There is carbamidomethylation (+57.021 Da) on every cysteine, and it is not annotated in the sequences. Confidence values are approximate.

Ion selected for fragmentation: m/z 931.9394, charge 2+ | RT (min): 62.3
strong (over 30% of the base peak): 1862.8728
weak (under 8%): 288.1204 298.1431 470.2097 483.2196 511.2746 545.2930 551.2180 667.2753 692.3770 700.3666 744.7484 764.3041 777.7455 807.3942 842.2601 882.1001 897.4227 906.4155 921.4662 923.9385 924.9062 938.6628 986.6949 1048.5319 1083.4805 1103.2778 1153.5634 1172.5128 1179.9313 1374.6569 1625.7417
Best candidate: APAENSNMQLDFEQIR
Confidence: 0.90
Mass error: +0.7 ppm
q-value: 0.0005
Source protein: Two component transcriptional regulator, LytTR family (SAMN05444388_102482, A0A1M5JDD1)
Protein positions: 119-134
Organism: Flavobacterium johnsoniae
Precursor neutral mass: 1861.864 Da
Order not fixed by the main ion series: A1-N5, S6-M8, Q9-L10, F12-R16
Ion assignments: b5 at 483.2196, b7-NH3 at 667.2753, y5 at 692.3770, y6 at 807.3942, y8 at 1048.5319, prec at 1862.8728

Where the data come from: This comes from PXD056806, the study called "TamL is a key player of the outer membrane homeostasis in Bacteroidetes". This one is from Flavobacterium johnsoniae. Digestion: trypsin. Instrument | timsTOF Pro.